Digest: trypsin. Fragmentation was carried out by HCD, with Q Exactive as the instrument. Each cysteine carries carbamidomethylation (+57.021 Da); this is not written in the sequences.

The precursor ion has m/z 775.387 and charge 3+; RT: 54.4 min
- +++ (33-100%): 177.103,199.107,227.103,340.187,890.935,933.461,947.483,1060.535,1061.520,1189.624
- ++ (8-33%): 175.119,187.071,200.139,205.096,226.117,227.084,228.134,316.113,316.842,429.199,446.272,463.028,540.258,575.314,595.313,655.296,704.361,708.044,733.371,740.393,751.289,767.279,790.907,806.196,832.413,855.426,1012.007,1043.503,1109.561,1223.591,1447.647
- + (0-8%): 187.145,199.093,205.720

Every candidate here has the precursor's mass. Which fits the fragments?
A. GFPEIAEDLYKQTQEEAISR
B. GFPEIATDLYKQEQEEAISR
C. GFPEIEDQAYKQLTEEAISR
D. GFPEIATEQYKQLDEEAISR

GFPEIAEDLYKQTQEEAISR, candidate A.

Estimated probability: 99%
Peak annotations: 227.103 = int PE; 1061.520 = y9; 933.461 = y8; 199.107 = int PE-CO; 947.483 = y16^2+; 177.103 = a2; 890.935 = y15^2+; 340.187 = int PEI; 1189.624 = y10; 1060.535 = y18^2+; 1012.007 = y17^2+; 855.426 = y14^2+; 175.119 = y1; 595.313 = y10^2+; 790.907 = y13^2+; 704.361 = y6; 429.199 = int IAED; 446.272 = y4; 832.413 = y7; 733.371 = y12^2+; 1043.503 = y9-H2O; 655.296 = int PEIAED; 575.314 = y5; 316.113 = int AED; 205.096 = b2